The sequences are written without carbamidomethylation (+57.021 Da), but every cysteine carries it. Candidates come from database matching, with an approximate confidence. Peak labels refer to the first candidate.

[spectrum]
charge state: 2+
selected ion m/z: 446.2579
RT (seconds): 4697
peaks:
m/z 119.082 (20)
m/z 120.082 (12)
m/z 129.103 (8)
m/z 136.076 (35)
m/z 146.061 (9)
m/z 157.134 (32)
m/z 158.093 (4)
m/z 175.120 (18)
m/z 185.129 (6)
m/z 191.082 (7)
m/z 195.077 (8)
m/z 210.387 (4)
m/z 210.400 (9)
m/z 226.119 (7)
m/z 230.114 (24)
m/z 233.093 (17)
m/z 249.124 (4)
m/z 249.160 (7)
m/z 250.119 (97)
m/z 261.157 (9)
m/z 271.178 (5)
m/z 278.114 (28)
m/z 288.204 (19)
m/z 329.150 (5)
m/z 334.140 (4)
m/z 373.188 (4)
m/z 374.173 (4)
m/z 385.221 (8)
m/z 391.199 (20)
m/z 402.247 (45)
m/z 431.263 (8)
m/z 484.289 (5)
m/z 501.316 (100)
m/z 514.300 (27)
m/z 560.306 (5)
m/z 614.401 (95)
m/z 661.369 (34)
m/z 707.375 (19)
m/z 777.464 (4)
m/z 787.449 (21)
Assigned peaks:
175.12,y1
288.20,y2
402.25,y4
501.32,y5
614.40,y6
777.46,y7
278.11,b2
391.20,b3
158.09,y1-NH3
271.18,y2-NH3
385.22,y4-NH3
484.29,y5-NH3
373.19,b3-H2O
374.17,b3-NH3
250.12,a2
136.08,Y immonium
Proposed peptide: NYIVGGLR
Reliability: 0.99
Modifications: none
Explained intensity: 62%
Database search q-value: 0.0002
Order taken from the database: none

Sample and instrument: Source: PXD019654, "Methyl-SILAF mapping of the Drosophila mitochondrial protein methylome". The material is from Drosophila melanogaster. Digested with trypsin. Frag. method: HCD.